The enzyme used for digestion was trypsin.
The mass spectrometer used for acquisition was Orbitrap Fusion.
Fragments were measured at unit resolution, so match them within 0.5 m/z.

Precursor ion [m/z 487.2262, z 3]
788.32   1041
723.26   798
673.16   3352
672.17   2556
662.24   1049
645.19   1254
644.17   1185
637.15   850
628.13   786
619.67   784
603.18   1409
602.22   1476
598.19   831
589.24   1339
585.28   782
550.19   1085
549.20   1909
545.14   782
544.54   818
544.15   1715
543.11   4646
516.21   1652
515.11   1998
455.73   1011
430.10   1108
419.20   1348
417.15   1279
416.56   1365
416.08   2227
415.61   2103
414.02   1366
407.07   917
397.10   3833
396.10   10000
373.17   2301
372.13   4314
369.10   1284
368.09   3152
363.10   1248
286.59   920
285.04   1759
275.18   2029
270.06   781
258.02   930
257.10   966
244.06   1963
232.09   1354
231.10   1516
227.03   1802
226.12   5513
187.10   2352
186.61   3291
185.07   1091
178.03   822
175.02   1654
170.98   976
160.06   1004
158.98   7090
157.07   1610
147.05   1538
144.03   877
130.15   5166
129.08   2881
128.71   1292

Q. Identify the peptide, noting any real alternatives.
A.
* [-17.0265]-QFHFEWDDPKK, probability 98%

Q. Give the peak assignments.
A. {"y1+": 147.05, "W immonium": 158.98, "y3++": 186.61, "y4++": 244.06, "y2-H2O+": 257.10, "y2+": 275.18, "a3+": 368.09, "y3+": 372.13, "b3+": 396.10, "b3+ 13C": 397.10, "b6++": 430.10, "a4+": 515.11, "b4+": 543.11, "b4+ 13C": 544.15, "b8++": 544.54, "y5-NH3+": 585.28, "y5+": 602.22, "b5+": 672.17, "y6+": 788.32}

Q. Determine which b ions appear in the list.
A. b3, b4, b5, b6 and b8.

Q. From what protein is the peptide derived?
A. Photosystem antenna protein-like (Tery_1667, Q114Y6), residues 127 to 137.